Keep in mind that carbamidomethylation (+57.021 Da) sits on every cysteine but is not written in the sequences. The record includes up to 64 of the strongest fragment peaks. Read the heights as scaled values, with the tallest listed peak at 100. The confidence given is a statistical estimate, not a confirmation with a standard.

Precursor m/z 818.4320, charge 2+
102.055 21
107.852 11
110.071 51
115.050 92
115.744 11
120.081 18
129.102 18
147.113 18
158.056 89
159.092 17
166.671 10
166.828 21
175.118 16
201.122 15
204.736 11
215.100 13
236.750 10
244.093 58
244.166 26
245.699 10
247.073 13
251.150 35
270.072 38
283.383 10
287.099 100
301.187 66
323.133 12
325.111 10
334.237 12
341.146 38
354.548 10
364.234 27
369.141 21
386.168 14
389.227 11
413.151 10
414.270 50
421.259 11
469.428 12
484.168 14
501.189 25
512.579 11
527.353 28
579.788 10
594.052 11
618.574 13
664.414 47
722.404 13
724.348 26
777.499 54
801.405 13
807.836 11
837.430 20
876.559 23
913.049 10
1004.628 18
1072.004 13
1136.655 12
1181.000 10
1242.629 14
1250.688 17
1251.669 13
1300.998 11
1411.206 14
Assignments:
102.055 → immonium E
110.071 → immonium H
129.102 → y1-H2O
147.113 → y1
158.056 → b1
215.100 → VD internal
244.166 → y2
247.073 → DM internal
251.150 → LH internal
270.072 → b2-NH3
287.099 → b2
301.187 → y3
364.234 → LHL internal
369.141 → b3-NH3
386.168 → b3
414.270 → y4
484.168 → b4-NH3
501.189 → b4
527.353 → y5
664.414 → y6
777.499 → y7
876.559 → y8
1004.628 → y9
1250.688 → y11
Proposed peptides:
  [Carbamyl]-NEVDMQVLHLLGPK | almost certain, 99%
PTMs: carbamylation on the N-terminus | Monoisotopic mass: 1634.8450 Da | Precursor mass error: +2.7 ppm | Explained intensity: 55% | Bonds covered: 13 of 13 | From protein: Glutamine--tRNA ligase (QARS1, P47897) | Stretches of unproven order: none

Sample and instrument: The sample was obtained from Homo sapiens. Conditions of this sample: clinical group: histologically normal; time: adult; material: monocytes; extract: basic reversed-phase peptide fractionation; method: basic reversed-phase fractionation, LTQ Orbitrap Velos; fraction: 18. For digestion, trypsin was used. Fragmentation was done with HCD.